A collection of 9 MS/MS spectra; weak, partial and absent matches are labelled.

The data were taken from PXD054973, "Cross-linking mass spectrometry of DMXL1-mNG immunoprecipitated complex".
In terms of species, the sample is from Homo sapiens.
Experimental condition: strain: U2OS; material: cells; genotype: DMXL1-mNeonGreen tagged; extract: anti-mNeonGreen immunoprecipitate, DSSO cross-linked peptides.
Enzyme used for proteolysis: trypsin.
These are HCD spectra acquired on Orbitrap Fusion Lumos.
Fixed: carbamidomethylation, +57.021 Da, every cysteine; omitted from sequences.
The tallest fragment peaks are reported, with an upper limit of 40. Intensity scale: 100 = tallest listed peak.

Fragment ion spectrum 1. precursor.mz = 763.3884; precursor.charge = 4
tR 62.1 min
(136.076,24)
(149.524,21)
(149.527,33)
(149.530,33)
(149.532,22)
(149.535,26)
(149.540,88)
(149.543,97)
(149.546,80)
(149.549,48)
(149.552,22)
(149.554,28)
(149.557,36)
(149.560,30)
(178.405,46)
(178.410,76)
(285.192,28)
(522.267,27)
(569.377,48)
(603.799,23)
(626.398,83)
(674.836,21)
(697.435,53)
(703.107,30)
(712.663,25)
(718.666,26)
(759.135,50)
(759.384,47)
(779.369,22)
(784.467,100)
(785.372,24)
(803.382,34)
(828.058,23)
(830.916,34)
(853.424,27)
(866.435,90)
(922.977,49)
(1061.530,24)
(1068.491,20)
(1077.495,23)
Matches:
* LEIHGGPPQNYIASHTAEESLSAGPAILR with a sodium ion in place of a proton (+21.982 Da) (unlocalised), probability 0.40
Annotated peaks: y5 = 569.38, y5^2+ = 285.19, y6 = 626.40, y7 = 697.44, y8 = 784.47, y16^2+ = 830.92, y17^2+ = 866.44, y18^2+ = 922.98, y20^2+ = 1061.53, y25^3+ = 853.42, b10^2+ = 522.27, b11^2+ = 603.80, b20^2+ = 1077.50, b20^3+ = 718.67, b22^3+ = 785.37, b24^3+ = 828.06, b20-H2O^2+ = 1068.49, precursor-NH3^4+ = 759.14, imm Y = 136.08, precursor-NH3^4+ iso1 = 759.38

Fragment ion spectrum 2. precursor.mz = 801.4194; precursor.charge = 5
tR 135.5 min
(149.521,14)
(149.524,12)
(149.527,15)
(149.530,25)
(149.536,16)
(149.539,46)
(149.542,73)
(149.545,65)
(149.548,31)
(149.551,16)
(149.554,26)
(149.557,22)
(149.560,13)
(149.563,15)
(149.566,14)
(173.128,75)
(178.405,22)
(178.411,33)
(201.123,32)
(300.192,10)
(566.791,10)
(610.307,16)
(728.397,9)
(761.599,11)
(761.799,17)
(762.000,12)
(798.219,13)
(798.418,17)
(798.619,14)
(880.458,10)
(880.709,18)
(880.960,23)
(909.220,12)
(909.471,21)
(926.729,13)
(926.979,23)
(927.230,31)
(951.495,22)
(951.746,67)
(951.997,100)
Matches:
* TVVANPLLHLSNLTHDILHAIINFDSPPHPDIQSNK + a sodium ion in place of a proton (+21.982 Da) (site open), probability 0.40
Annotated peaks: y10^2+ = 566.79, y11^2+ = 610.31, b2 = 201.12, b3 = 300.19, a2 = 173.13

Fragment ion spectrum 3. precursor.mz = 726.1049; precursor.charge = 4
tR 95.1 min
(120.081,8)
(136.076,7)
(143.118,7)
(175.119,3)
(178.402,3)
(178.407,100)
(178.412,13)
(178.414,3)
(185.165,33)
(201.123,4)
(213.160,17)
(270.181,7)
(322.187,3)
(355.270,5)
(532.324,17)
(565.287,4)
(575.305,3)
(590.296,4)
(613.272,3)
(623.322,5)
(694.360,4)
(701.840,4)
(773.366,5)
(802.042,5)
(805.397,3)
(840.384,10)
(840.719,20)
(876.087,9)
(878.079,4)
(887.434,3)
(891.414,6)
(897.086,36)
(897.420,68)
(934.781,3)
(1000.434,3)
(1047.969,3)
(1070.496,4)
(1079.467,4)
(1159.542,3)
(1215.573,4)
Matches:
* VLGIDSPVSELCSLNINM(ox)HHDPFLR and a sodium ion in place of a proton (+21.982 Da), position not fixed by the fragments, probability 0.35
Annotated peaks: y1 = 175.12, y4 = 532.32, y13^2+ = 805.40, y20^3+ = 802.04, y21^3+ = 840.38, y22^3+ = 878.08, y23^3+ = 897.09, y24^3+ = 934.78, b2 = 213.16, b3 = 270.18, a2 = 185.17, imm F = 120.08, y21^3+ iso1 = 840.72, y23^3+ iso1 = 897.42

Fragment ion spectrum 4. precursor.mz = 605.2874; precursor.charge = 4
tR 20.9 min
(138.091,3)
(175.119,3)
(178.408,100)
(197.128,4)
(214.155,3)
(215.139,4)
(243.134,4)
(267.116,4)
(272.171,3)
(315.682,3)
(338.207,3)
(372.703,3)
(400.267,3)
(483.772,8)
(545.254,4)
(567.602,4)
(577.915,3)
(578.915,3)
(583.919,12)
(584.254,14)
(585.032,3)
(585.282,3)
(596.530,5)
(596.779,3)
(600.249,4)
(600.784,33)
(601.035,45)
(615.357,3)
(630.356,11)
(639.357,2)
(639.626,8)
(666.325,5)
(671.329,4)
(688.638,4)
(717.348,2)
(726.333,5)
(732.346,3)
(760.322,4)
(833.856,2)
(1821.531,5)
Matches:
* QLLM(ox)TDTHMLETDEENTKPR, probability 0.55
* QLLMTDTHM(ox)LETDEENTKPR, probability 0.35
Annotated peaks for the first candidate: y1 = 175.12, y2 = 272.17, y3 = 400.27, y5 = 615.36, y6^2+ = 372.70, y11^2+ = 666.33, y14^3+ = 567.60, y16^3+ = 639.63, y17^3+ = 688.64, y18^3+ = 726.33, b3-NH3 = 338.21, a2 = 214.16, precursor-NH3^4+ = 601.04

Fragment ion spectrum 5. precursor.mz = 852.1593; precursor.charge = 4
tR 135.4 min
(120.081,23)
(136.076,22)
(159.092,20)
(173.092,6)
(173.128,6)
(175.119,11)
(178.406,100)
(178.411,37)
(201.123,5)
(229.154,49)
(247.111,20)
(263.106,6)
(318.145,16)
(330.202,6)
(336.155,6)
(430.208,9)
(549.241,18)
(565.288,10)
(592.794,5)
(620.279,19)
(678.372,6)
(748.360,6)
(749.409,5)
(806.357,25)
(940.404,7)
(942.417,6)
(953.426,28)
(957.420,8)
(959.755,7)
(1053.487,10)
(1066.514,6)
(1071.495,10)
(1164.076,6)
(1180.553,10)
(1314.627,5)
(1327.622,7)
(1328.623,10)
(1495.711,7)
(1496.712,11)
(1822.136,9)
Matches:
* ATYATSDFTLLELNNAANPAFNLFWAGW(ox)DR, probability 0.40
Annotated peaks: y1 = 175.12, y4 = 549.24, y5 = 620.28, y6 = 806.36, y7 = 953.43, y8 = 1066.51, y9 = 1180.55, y10 = 1327.62, y12 = 1495.71, y12^2+ = 748.36, b2 = 173.09, b3 = 336.16, b10 = 1071.50, b3-H2O = 318.15, b9-H2O = 940.40, b10-H2O = 1053.49, int. NPAF = 430.21, imm F = 120.08, imm Y = 136.08, imm W = 159.09, y10 iso1 = 1328.62, y12 iso1 = 1496.71

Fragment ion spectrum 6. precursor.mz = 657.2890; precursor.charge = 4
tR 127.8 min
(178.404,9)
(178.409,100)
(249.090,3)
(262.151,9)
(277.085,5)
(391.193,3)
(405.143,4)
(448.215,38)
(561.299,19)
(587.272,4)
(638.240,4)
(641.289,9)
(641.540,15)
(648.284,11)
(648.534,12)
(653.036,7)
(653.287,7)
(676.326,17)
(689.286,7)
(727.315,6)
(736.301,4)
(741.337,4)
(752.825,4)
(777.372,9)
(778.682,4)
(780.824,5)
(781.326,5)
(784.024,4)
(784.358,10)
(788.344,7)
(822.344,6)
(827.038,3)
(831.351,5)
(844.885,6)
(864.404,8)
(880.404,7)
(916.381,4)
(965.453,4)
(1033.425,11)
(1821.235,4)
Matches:
* M(ox)EQMSLMALADTIATTSTDIGESR plus a calcium ion in place of two protons (+37.947 Da), site not determined, probability 0.90
Annotated peaks: y2 = 262.15, y3 = 391.19, y4 = 448.22, y5 = 561.30, y6 = 676.33, y7 = 777.37, y8 = 864.40, y9 = 965.45, y14^2+ = 752.83, y15^2+ = 788.34, y16^2+ = 844.89, y17^2+ = 880.40, b2 = 277.09, b3 = 405.14, b6 = 736.30, a2 = 249.09, precursor-CH4SO^4+ = 641.29, precursor-NH3^4+ = 653.04, precursor-CH4SO^4+ iso1 = 641.54, precursor-NH3^4+ iso1 = 653.29

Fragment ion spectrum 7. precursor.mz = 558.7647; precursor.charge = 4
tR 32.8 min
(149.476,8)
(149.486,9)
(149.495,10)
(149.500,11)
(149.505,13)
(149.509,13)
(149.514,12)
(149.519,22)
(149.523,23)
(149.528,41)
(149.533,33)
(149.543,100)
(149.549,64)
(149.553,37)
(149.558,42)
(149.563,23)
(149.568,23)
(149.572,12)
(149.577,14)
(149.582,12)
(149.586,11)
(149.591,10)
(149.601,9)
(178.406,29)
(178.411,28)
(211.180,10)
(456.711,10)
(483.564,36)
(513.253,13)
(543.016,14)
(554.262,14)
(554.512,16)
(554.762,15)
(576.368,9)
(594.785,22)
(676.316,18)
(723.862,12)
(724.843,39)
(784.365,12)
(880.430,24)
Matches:
* M(ox)TSHPTLPYYLTGAQDGSVR with a sodium ion in place of a proton (+21.982 Da) (unlocalised), probability 0.30
* MTSH(ox)PTLPYYLTGAQDGSVR + a sodium ion in place of a proton (+21.982 Da) (site open), probability 0.05
* MTSHP(ox)TLPYYLTGAQDGSVR with a sodium ion in place of a proton (+21.982 Da) (unlocalised), probability 0.05
Annotated peaks for the first candidate: y9^2+ = 456.71, y10^2+ = 513.25, y11^2+ = 594.79, y12^2+ = 676.32, y13^2+ = 724.84, y16^2+ = 880.43, b7 = 784.37, precursor-H2O^4+ = 554.26, precursor-NH3^4+ = 554.51, precursor-NH3^4+ iso1 = 554.76

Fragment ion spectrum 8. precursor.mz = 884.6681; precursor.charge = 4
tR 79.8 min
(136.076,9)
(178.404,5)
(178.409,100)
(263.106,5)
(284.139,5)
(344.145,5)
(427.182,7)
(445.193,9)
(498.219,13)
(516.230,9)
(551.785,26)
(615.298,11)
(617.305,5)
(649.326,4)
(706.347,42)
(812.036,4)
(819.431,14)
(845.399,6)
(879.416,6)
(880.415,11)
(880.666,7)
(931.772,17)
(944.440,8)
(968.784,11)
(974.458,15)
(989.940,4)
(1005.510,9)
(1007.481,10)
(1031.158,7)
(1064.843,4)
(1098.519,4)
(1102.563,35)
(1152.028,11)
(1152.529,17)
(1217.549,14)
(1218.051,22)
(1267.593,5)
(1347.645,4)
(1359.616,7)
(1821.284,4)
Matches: unknown

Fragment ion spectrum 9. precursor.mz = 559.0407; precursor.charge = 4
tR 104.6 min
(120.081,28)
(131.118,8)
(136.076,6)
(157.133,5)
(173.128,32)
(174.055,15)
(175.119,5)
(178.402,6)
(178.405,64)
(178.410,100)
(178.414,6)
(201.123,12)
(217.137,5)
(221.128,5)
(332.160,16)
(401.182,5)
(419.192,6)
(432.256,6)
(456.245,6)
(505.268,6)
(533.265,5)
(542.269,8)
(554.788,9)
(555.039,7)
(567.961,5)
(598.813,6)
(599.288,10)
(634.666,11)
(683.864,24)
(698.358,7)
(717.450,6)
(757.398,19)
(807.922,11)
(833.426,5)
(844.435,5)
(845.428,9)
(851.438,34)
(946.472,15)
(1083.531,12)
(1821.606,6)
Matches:
* IW(diox)SLSTFGLLHTFVSEHAR, probability 0.90
Annotated peaks: y1 = 175.12, y5 = 599.29, y6 = 698.36, y7 = 845.43, y8 = 946.47, y9 = 1083.53, y9^2+ = 542.27, y10^2+ = 598.81, y12^2+ = 683.86, y12^3+ = 456.25, y13^2+ = 757.40, y13^3+ = 505.27, y14^2+ = 807.92, y15^2+ = 851.44, y15^3+ = 567.96, y17^3+ = 634.67, b2 = 332.16, b3 = 419.19, y9-H2O^2+ = 533.27, b3-H2O = 401.18, precursor-NH3^4+ = 554.79, int. SL-CO = 173.13, int. SL = 201.12, imm F = 120.08, precursor-NH3^4+ iso1 = 555.04